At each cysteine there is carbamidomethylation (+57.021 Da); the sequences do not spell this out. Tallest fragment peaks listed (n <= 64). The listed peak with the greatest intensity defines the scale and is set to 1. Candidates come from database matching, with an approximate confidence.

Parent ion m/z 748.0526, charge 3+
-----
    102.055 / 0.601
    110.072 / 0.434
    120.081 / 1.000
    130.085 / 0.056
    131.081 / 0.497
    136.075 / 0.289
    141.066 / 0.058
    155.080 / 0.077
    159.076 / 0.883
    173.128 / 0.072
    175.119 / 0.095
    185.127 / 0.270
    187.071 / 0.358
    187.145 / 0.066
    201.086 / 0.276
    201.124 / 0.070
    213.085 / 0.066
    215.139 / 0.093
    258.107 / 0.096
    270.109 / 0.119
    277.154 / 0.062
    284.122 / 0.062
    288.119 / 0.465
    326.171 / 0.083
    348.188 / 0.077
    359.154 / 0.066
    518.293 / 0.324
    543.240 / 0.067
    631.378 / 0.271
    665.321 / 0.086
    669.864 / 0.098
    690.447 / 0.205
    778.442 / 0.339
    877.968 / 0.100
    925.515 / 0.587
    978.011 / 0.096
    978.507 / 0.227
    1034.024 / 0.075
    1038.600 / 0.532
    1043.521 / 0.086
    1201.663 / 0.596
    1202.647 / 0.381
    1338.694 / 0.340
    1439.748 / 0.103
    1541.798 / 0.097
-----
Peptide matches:
  TGEAETITTHYLFFLGLYR[+10.0083] (prob. 99%)
Chemical formula: C99[13C]6H154N20[15N]4O30 | Mass error: +0.6 ppm | Order not fixed by the main ion series: T1-G2, T6-T8, G16-L17
Annotation: imm E (102.055); imm H (110.072); imm F (120.081); a2 (131.081); imm Y (136.075); b2-18 (141.066); b2 (159.076); y1 (185.127); internal-GE (187.071); internal-TI-28 (187.145); internal-EA (201.086); internal-TI (215.139); internal-GEA (258.107); b3-18 (270.109); internal-YL (277.154); b3 (288.119); y2 (348.188); b4 (359.154); y4 (518.293); y5 (631.378); y10^2 (669.864); y6 (778.442); y14^2 (877.968); y7 (925.515); y16^2 (978.011); y17-17^2 (1034.024); y8 (1038.600); y9 (1201.663); y11 (1439.748)

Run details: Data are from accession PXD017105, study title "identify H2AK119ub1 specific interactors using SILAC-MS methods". Material from Homo sapiens was analysed. Recorded for this sample: strain: HEK293T; material: nuclear extract pull-down; extract: mononucleosome pull-down, in-gel digest; bait: H2AK119ub1 mononucleosome and unmodified H2A mononucleosome mixed. The proteins underwent trypsin digestion. The peptide ions were fragmented by HCD; the mass spectrometer was Q Exactive.